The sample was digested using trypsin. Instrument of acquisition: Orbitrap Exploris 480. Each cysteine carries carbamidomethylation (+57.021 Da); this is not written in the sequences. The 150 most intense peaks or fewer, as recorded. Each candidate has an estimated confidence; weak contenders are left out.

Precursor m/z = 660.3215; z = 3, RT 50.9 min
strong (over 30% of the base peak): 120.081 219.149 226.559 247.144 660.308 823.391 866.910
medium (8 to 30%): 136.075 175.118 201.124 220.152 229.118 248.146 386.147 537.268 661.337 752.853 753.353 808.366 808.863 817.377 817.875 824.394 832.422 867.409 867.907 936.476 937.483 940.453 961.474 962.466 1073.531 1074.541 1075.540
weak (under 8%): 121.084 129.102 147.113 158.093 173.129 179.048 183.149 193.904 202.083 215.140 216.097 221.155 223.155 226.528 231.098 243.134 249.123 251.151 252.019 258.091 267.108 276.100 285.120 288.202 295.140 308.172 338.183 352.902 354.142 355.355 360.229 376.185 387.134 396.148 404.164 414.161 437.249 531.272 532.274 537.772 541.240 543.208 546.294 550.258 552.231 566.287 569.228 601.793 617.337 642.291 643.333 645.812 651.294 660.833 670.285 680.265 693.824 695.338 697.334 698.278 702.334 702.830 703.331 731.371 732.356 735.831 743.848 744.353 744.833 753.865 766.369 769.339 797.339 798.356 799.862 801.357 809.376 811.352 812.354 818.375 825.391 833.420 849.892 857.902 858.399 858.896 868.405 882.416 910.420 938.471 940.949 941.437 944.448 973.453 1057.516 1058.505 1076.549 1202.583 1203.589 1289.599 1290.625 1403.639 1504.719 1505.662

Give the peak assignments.
175.118,y(1)
338.183,y(2)
437.249,y(3)
566.287,y(4)
695.338,y(5)
766.369,y(6)
823.391,y(7)
936.476,y(8)
1073.531,y(9)
537.268,y(9)^2
1202.583,y(10)
601.793,y(10)^2
1289.599,y(11)
1403.639,y(12)
702.334,y(12)^2
1504.719,y(13)
752.853,y(13)^2
817.377,y(14)^2
866.910,y(15)^2
940.453,y(16)^2
247.144,b(2)
158.093,y(1)-17
693.824,y(12)-17^2
743.848,y(13)-18^2
744.353,y(13)-17^2
808.366,y(14)-18^2
857.902,y(15)-18^2
858.399,y(15)-17^2
219.149,a(2)
201.124,internal-VE-28
202.083,internal-NS
216.097,internal-TN
223.155,internal-HL-28
229.118,internal-VE
231.098,internal-ET
251.151,internal-HL
267.108,internal-EH
308.172,internal-HLG
354.142,internal-SEH
376.185,internal-FVE
120.081,imm(F)
136.075,imm(Y)
121.084,imm(F)+i
220.152,a(2)+i
221.155,a(2)+2i
248.146,b(2)+i
537.772,y(9)^2+i
702.830,y(12)^2+i
703.331,y(12)^2+2i
753.353,y(13)^2+i
808.863,y(14)-18^2+i
817.875,y(14)^2+i
818.375,y(14)^2+2i
824.394,y(7)+i
825.391,y(7)+2i
858.896,y(15)-17^2+i
867.409,y(15)^2+i
867.907,y(15)^2+2i
868.405,y(15)^2+3i
937.483,y(8)+i
940.949,y(16)^2+i
1074.541,y(9)+i
1075.540,y(9)+2i
1076.549,y(9)+3i
1203.589,y(10)+i

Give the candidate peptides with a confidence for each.
1. VFVETNSEHLGAEEVYR (near certain)

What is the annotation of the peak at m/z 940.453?
Ion y(16)^2 is the peak at m/z 940.453: the last 16 residues (FVETNSEHLGAEEVYR), charge 2+.

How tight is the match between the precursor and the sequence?
m/z calculated: 660.3217. Resulting error: -0.3 ppm.

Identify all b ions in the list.
b2.